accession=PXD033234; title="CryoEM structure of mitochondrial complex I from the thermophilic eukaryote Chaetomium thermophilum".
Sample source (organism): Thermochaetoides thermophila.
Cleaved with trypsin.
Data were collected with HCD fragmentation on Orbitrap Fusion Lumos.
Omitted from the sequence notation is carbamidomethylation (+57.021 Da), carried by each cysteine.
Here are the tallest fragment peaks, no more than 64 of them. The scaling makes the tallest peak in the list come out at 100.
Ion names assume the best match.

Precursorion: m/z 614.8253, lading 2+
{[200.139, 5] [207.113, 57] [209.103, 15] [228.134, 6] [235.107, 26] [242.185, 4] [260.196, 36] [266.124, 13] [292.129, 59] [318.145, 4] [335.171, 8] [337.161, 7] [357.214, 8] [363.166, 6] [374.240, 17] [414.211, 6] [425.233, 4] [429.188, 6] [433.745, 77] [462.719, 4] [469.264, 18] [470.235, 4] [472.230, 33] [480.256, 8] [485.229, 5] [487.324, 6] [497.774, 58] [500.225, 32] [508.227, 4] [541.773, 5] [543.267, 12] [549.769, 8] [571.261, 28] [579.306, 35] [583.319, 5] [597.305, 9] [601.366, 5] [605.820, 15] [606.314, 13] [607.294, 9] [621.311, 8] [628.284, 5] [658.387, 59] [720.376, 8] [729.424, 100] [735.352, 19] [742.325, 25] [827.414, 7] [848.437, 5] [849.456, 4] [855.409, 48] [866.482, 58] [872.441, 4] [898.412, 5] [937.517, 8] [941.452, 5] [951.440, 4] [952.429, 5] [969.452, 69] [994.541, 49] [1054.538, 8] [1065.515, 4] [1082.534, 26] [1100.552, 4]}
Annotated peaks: 260.196 (y2 +LK); 374.240 (y3 +N); 487.324 (y4 +L); 601.366 (y5 +N); 658.387 (y6 +G); 729.424 (y7 +A); 866.482 (y8 +H); 433.745 (y8 2+); 937.517 (y9 +A); 469.264 (y9 2+); 994.541 (y10 +G); 497.774 (y10 2+); 579.306 (y11 2+ +Y); 235.107 (b2 +AY); 292.129 (b3 +G); 363.166 (b4 +A); 500.225 (b5 +H); 571.261 (b6 +A); 628.284 (b7 +G); 742.325 (b8 +N); 855.409 (b9 +L); 969.452 (b10 +N); 485.229 (b10 2+); 1082.534 (b11 +L); 541.773 (b11 2+); 242.185 (y2-H2O); 357.214 (y3-NH3); 849.456 (y8-NH3); 425.233 (y8-NH3 2+); 951.440 (b10-H2O); 952.429 (b10-NH3); 1065.515 (b11-NH3); 207.113 (a2); 335.171 (a4); 472.230 (a5); 543.267 (a6); 827.414 (a9); 941.452 (a10); 1054.538 (a11); 605.820 (prec-H2O 2+); 606.314 (prec-NH3 2+); 200.139 (internal NL-CO); 209.103 (internal AH); 228.134 (internal NL); 266.124 (internal GAH); 337.161 (internal GAHA); 429.188 (internal YGAH)
Proposed peptides: {"AYGAHAGNLNLK": "99%"}
Intensity explained: 91% | Bonds covered: 11 of 11 | Neutral mass: 1227.636 Da | Residues whose order the peaks leave open: none